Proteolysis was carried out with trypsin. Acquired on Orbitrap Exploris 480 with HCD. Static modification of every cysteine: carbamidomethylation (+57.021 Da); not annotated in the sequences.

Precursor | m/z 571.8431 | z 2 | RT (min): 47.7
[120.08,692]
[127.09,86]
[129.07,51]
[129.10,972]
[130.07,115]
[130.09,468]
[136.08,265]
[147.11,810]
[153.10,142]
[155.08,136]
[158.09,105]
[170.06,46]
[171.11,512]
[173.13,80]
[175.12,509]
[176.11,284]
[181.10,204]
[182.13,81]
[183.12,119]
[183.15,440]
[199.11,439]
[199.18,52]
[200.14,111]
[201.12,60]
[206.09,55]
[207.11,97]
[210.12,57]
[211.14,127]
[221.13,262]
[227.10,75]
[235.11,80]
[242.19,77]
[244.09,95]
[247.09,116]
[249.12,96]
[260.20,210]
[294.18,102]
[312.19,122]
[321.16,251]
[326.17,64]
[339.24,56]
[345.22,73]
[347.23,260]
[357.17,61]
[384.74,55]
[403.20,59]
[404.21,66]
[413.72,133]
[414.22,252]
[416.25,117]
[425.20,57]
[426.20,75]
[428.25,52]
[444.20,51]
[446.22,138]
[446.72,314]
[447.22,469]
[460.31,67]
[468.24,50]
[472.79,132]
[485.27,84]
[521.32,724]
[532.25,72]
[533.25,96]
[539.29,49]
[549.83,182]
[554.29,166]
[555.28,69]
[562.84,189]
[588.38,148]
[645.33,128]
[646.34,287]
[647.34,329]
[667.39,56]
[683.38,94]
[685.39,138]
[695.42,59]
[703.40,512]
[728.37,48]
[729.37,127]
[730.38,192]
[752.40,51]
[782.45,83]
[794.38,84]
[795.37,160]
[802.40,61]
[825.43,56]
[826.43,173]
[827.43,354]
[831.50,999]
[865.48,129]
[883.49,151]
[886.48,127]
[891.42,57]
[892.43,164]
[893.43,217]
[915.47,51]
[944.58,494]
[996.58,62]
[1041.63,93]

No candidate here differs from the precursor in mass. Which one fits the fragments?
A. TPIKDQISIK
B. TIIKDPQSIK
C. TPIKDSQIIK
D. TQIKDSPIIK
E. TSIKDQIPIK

Answer: A, TPIKDQISIK. Count of matched b and y ions: 17 for A, 7 for B, 14 for C, 6 for D and 6 for E.

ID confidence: 99%
Assigned peaks:
- y1-H2O+, 129.10
- y1-NH3+, 130.09
- y1+, 147.11
- a2+, 171.11
- b2-H2O+, 181.10
- b2+, 199.11
- y2-H2O+, 242.19
- y2+, 260.20
- b3-H2O+, 294.18
- b3+, 312.19
- int PIK, 339.24
- y3+, 347.23
- y7++, 416.25
- y4+, 460.31
- y8++, 472.79
- int IKDQ, 485.27
- y9++, 521.32
- parent-H2O++, 562.84
- y5+, 588.38
- b6+, 683.38
- y6-H2O+, 685.39
- y6+, 703.40
- y7+, 831.50
- b8-H2O+, 865.48
- b8+, 883.49
- y8+, 944.58
- b9+, 996.58
- y9+, 1041.63